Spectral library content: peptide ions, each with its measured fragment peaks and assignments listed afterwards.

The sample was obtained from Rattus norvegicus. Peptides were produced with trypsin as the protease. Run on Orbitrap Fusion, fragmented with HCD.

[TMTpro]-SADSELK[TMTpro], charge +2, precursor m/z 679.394
159.131/39
173.150/52
173.500/275
175.119/73
175.156/38
179.170/93
228.154/39
230.170/729
231.164/30
232.177/146
233.180/303
248.194/137
251.204/47
289.162/30
304.211/27
305.214/530 <cleaved tag>
322.241/35
323.225/107
348.256/39
362.236/146
362.272/39
364.251/73 <a1>
378.267/173
388.251/89
388.288/84
392.246/285 <b1>
406.262/1000
419.090/26
420.241/428
434.258/41
435.288/35 <a2>
451.320/639 <y1>
463.283/81 <b2>
475.319/38
480.309/35
491.351/148
501.335/116
519.346/427
523.360/39
552.368/125
562.388/42
564.294/59
564.404/237 <y2>
578.310/362 <b3>
590.383/372
606.305/63
608.393/77
636.444/64
639.398/43
648.315/67
649.836/31
650.333/41
661.419/103
665.342/119 <b4>
670.389/157 <p-H2O++>
681.409/42
690.449/65
693.446/44 <y3>
752.486/36
766.390/129 <a5>
776.376/55 <b5-H2O>
780.478/194 <y4>
794.384/397 <b5>
806.420/125
849.812/33
857.446/33
861.463/45
867.017/29
879.475/69 <a6>
889.456/31 <b6-H2O>
898.457/36
907.468/241 <b6>
925.483/45
938.547/149
965.474/34
966.541/56 <y6>
974.770/27
1037.512/35
1037.579/36
1053.574/146
1110.601/29
1116.880/29
1126.604/36
1128.616/60
1161.613/31
1165.628/34
1167.626/33
1178.633/33
1179.632/143
1182.641/59
1183.645/71
1184.650/99
1185.650/105
1196.645/189
1197.644/313
1200.517/43
1200.656/211
1201.657/252
1202.661/427
1327.437/29
Confidence: 98%

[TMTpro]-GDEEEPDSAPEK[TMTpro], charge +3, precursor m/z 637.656
121.014/20
141.103/21
158.244/21
159.077/22 <int(SA)>
167.082/31
173.150/28
174.153/28
175.119/47
179.170/29
185.056/31 <int(DS-H2O)>
185.089/20
185.092/143 <int(PD-CO)>
199.108/241 <int(EP-CO)>
201.172/23
203.067/38 <int(DS)>
209.092/77 <int(EP-H2O)>
213.087/546 <int(PD)>
218.171/21
226.335/213
227.103/157 <int(EP)>
230.171/341
232.177/75
233.181/152
241.082/77
248.195/24
269.156/18
272.125/35
276.217/98
281.680/30 <y2-H2O++>
282.109/850 <int(PDS-H2O)>
300.120/252 <int(PDS)>
305.215/254 <cleaved tag>
322.415/22
323.226/24
325.151/34
339.212/380 <y3++>
340.693/18
341.194/21
348.257/31
353.146/86
362.236/87 <b1>
371.157/27 <int(PDSA)>
376.288/36
378.268/42
388.288/98
405.547/20
406.263/85
419.257/19
433.272/33
451.303/36
451.321/929 <y1>
456.374/22
477.264/388 <b2>
504.174/23
538.353/26
562.353/73 <y2-H2O>
578.313/46 <a3>
580.364/516 <y2>
583.304/20
603.343/23
605.796/26
606.307/364 <b3>
613.791/20
619.272/22
631.340/28
677.417/884 <y3>
681.391/28
686.886/22
707.355/175 <a4>
735.349/498 <b4>
738.414/22
748.453/24 <y4>
764.099/22
819.391/22
820.398/31
836.397/294 <a5>
846.379/26 <b5-H2O>
858.303/21
863.387/25
864.392/1000 <b5>
883.446/21
937.185/19
1076.471/78 <b7>
1103.604/24
1117.460/22
1118.625/22
1119.633/41
1120.636/102
1145.490/26 <b8-H2O>
1408.132/21
1777.849/24
Confidence: 99%